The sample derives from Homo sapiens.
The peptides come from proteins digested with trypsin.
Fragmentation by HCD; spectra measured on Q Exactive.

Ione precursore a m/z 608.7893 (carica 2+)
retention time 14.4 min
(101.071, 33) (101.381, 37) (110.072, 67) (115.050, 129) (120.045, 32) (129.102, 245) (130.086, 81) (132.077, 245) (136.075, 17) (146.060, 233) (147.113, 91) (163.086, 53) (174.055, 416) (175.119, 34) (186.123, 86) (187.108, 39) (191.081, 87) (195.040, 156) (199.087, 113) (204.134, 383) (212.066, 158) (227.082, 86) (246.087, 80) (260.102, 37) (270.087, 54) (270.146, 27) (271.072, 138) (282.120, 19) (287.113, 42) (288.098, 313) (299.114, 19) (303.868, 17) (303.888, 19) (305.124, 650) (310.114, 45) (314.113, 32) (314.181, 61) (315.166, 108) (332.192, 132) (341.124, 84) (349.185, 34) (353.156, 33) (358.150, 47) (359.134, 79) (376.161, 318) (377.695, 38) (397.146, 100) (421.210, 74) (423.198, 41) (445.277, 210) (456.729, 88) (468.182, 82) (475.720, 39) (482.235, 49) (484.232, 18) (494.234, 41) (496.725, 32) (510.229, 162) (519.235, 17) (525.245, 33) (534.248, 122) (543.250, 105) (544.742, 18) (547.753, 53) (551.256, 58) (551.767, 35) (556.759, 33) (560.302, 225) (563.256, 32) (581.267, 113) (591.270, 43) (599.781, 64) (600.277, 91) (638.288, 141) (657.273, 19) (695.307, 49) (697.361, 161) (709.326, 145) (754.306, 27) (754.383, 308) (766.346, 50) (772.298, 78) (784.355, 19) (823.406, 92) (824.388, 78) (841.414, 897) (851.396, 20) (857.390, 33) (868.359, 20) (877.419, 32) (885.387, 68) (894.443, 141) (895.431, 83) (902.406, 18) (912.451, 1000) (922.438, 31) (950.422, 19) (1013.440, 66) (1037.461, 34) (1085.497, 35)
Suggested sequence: NW[Trp->Kynurenin]ASGHDLQGK
Conf.: fairly high, 90%
Bond coverage: 10 of 10 | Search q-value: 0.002 | Protein: NADH dehydrogenase [ubiquinone] 1 alpha subcomplex subunit 7 (NDUFA7, O95182) | Residues the ladder does not order: none
Ion assignments:
imm(Q): 101.071
imm(H): 110.072
y1-H2O: 129.102
y1-NH3: 130.086
y1: 147.113
y2-H2O: 186.123
y2-NH3: 187.108
y2: 204.134
int. SGH: 282.120
b2-H2O: 287.113
b2-NH3: 288.098
b2: 305.124
int. GHD: 310.114
y3-H2O: 314.181
y3-NH3: 315.166
y3: 332.192
y6++: 349.185
int. ASGH: 353.156
b3-H2O: 358.150
b3-NH3: 359.134
b3: 376.161
y7++: 377.695
int. SGHD: 397.146
y8++: 421.210
int. GHDL: 423.198
y4: 445.277
y9++: 456.729
int. HDLQ: 494.234
y10-NH3++: 543.250
y10++: 551.767
y5: 560.302
precursor-H2O++: 599.781
precursor-NH3++: 600.277
b6: 657.273
y6: 697.361
y7: 754.383
b7: 772.298
y8-H2O: 823.406
y8-NH3: 824.388
y8: 841.414
a8: 857.390
b8-NH3: 868.359
b8: 885.387
y9-H2O: 894.443
y9-NH3: 895.431
y9: 912.451
b9: 1013.440
y10-NH3: 1085.497